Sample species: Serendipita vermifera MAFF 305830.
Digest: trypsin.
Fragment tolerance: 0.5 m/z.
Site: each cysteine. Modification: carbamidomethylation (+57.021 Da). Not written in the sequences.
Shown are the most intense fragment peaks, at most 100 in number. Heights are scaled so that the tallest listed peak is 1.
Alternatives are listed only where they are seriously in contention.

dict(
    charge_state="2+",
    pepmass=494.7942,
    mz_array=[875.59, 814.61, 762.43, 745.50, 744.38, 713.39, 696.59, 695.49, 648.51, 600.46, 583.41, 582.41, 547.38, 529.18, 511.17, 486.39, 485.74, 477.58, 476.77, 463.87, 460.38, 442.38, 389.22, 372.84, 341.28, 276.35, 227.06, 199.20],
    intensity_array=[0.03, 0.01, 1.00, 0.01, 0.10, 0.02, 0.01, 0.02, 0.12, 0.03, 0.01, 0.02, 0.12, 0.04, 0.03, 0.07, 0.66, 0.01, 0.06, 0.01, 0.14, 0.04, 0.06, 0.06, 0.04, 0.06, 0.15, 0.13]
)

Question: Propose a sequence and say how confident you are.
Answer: IINTSAITR, 0.99

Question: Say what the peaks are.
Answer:
276.35: y2+
389.22: y3+
460.38: y4+
547.38: y5+
648.51: y6+
762.43: y7+
875.59: y8+
227.06: b2+
341.28: b3+
600.46: b6+
713.39: b7+
814.61: b8+
744.38: y7-H2O+
372.84: y7-H2O++
511.17: b5-H2O+
582.41: b6-H2O+
695.49: b7-H2O+
199.20: a2+
485.74: parent-H2O++

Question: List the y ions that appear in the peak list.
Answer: y2, y3, y4, y5, y6, y7 and y8.

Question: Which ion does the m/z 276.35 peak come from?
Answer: It is y2+ at m/z 276.35: the last 2 residues (TR), charge 1+.

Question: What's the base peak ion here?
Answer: m/z 762.43 is labelled y7+, which refers to the last 7 residues (NTSAITR), charge 1+.